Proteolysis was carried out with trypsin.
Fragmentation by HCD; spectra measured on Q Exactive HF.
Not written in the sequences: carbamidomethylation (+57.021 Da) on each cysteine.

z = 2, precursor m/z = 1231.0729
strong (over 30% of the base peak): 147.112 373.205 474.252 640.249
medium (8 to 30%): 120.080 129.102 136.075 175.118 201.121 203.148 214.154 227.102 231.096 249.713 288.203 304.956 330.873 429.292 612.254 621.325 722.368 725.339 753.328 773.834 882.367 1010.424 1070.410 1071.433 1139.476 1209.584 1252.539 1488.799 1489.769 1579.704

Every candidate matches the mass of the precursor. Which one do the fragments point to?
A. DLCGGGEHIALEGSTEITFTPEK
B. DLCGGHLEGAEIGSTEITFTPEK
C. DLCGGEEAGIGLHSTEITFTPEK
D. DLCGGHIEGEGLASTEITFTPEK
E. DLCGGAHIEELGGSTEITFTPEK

Answer B: DLCGGHLEGAEIGSTEITFTPEK. Matched b and y ions: 8 for A, 12 for B, 5 for C, 8 for D and 7 for E.

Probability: 0.99
Fragment ions: 373.21 is y3, 147.11 is y1, 640.25 is b6, 474.25 is y4, 1139.48 is b11, 753.33 is b7, 612.25 is a6, 722.37 is y6, 1010.42 is b10, 129.10 is y1-H2O, 1252.54 is b12, 201.12 is a2, 1209.58 is y11, 725.34 is a7, 882.37 is b8, 227.10 is internal PE, 120.08 is immonium F, 621.33 is y5, 231.10 is internal TE